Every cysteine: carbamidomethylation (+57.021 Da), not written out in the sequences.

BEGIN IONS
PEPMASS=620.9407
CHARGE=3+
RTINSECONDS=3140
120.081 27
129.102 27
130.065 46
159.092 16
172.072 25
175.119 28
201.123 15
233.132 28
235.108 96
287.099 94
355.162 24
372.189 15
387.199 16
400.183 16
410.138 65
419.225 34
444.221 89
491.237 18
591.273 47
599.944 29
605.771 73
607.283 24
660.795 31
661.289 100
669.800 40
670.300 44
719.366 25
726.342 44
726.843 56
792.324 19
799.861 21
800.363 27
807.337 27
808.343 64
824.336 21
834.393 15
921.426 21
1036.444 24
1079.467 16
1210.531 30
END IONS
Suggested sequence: DFM[Oxidation]IQGGDFDKGN[Deamidated]GTGGK - 0.95
Chemical formula: C78H117N21O30S
Monoisotopic mass: 1859.7996 Da
Bonds covered: 9 of 17
Fragment ions: 120.081 immonium F; 129.102 y1-H2O; 235.108 a2; 410.138 b3; 419.225 y5; 491.237 y10(2+); 591.273 y7; 605.771 y13(2+); 660.795 y14-H2O(2+); 661.289 y14-NH3(2+); 669.800 y14(2+); 670.300 y14(2+)+i; 719.366 y8; 726.342 y15(2+); 726.843 y15(2+)+i; 792.324 b15-NH3(2+); 799.861 y16(2+); 800.363 y16(2+)+i; 834.393 y9; 1079.467 y11-NH3; 1210.531 y13

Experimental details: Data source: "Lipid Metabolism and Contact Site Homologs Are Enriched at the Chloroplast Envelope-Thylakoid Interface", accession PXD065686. The sample analysed here came from Lathyrus oleraceus. The study asks how lipids move from the chloroplast envelope to the thylakoid membrane, testing for direct membrane contacts. Pea chloroplast membranes were split into inner envelope and thylakoid fractions and then separated on continuous sucrose gradients. Serial gradient fractions were profiled by proteomics to find proteins enriched in an intermediate-density membrane population. Sample conditions: material: chloroplast membrane fraction; extract: sucrose gradient membrane fraction, in-gel tryptic digest. The protease used was trypsin. Mass spectrometer: Orbitrap Eclipse.